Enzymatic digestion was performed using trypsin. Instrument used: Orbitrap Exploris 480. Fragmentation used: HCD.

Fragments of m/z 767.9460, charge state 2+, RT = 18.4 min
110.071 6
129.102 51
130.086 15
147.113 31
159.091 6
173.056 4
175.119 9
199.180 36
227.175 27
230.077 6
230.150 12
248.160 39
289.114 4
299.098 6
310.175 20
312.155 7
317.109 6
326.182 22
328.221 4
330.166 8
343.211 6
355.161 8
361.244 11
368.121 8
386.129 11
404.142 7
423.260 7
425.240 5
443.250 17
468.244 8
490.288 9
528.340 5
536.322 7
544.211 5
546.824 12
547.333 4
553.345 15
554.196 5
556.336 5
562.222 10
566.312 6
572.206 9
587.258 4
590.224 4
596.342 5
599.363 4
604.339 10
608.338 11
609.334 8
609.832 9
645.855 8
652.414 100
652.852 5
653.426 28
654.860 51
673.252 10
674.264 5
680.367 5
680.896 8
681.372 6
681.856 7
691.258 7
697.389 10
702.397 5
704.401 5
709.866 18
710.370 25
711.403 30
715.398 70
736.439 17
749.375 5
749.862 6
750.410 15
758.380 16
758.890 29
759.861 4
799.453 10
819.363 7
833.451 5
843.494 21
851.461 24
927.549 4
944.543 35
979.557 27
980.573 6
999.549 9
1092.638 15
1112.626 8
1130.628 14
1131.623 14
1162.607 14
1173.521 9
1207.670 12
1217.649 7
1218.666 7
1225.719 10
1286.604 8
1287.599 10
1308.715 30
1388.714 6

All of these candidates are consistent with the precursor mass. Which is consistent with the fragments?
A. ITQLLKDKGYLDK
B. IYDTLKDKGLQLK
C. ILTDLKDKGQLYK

The peptide is ILTDLKDKGQLYK (C).

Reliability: very high, 99%
Identified fragments:
129.10	y1-H2O
130.09	y1-NH3
147.11	y1
199.18	a2
227.18	b2
310.18	y2
312.16	LTD-H2O internal
328.22	b3
330.17	LTD internal
423.26	y3
425.24	b4-H2O
443.25	b4
528.34	a5
546.82	y9^2+
556.34	b5
604.34	y10^2+
608.34	y5
645.86	y11-H2O^2+
654.86	y11^2+
702.40	y12-H2O^2+
711.40	y12^2+
736.44	y6
799.45	b7
833.45	y7-H2O
851.46	y7
927.55	b8
979.56	y8
1092.64	y9
1112.63	b10
1207.67	y10
1225.72	b11
1308.72	y11